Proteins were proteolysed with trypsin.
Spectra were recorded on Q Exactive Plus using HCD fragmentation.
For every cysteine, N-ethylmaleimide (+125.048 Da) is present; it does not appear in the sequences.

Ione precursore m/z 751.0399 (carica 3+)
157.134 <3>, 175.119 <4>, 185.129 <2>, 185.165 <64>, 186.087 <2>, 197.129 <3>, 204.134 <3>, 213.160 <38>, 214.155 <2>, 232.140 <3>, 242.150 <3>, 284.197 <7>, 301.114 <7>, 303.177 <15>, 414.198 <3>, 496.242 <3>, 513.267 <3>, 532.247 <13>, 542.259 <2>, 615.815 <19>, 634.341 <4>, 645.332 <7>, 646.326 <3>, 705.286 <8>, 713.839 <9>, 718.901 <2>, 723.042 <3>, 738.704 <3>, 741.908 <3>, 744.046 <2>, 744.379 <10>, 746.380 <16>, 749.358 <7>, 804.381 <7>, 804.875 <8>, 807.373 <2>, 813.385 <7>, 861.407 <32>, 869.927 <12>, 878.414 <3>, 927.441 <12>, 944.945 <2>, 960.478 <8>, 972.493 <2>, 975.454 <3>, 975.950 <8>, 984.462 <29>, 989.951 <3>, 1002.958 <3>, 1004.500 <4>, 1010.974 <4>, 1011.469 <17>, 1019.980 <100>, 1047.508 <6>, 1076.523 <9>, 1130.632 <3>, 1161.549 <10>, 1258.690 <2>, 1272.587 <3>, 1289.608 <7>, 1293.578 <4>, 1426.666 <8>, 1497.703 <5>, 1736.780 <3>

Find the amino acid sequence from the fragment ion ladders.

The neutral mass is 2250.098 Da for the 3+ precursor at m/z 751.0399.

y ladder (C-terminus first), start = water + proton (19.018):
y1 175.119: +156.101 = R
y2 232.140: +57.021 = G
y3 303.177: +71.037 = A
y5 532.247: +229.070 = possibly D + N (order not shown)
y6 645.332: +113.085 = L/I
y7 746.380: +101.048 = T
y8 861.407: +115.027 = D
y9 960.478: +99.071 = V
y10 1047.508: +87.030 = S
y11 1161.549: +114.041 = N
y12 1289.608: +128.059 = Q
y13 1426.666: +137.058 = H
y14 1497.703: +71.037 = A
Remainder from the last y ion to MH+: 753.40 = a stretch of undetermined residues

The b ladder begins at 1.007 (a proton) and is read from the N-terminus:
b2 213.160: +212.153 = possibly L/I + V (order not shown)
b3 284.197: +71.037 = A
b5 513.267: +229.070 = possibly D + N (order not shown)

Given the precursor mass, the b ion at 513.267 and the y ion at 1497.703 break bonds that are 241.14 apart: possibly L/I + Q (order not shown)

Combined: <gap 212.153>A<gap 229.070><gap 241.14>AHQNSVDTL<gap 229.070>AGR. These steps give only the mass of each gap. Mass does not tell L from I, so L stands for either.

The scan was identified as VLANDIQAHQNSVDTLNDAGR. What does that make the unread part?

212.153: VL, 212.152 by calculation
229.070: ND, 229.070 by calculation
241.14: IQ, 241.143 by calculation
229.070: ND, 229.070 by calculation
Peptide mass: 2250.099 Da (calculated).

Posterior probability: 99%
What each peak is: int(LA-28) at 157.134 | y1 at 175.119 | int(LA) at 185.129 | a2 at 185.165 | int(AN) at 186.087 | b2 at 213.160 | int(IQ-28) at 214.155 | y2 at 232.140 | int(IQ) at 242.150 | b3 at 284.197 | int(AND) at 301.114 | y3 at 303.177 | int(LAND) at 414.198 | b5-17 at 496.242 | b5 at 513.267 | y5 at 532.247 | y6 at 645.332 | b12(2+) at 646.326 | y13(2+) at 713.839 | y7 at 746.380 | y14(2+) at 749.358 | y15-18(2+) at 804.381 | y15-17(2+) at 804.875 | y15(2+) at 813.385 | y8 at 861.407 | y16(2+) at 869.927 | y17(2+) at 927.441 | y9 at 960.478 | y18-18(2+) at 975.454 | y18-17(2+) at 975.950 | y18(2+) at 984.462 | y19-18(2+) at 1010.974 | y19-17(2+) at 1011.469 | y19(2+) at 1019.980 | y10 at 1047.508 | y20(2+) at 1076.523 | y11 at 1161.549 | y12-17 at 1272.587 | y12 at 1289.608 | y13 at 1426.666 | y14 at 1497.703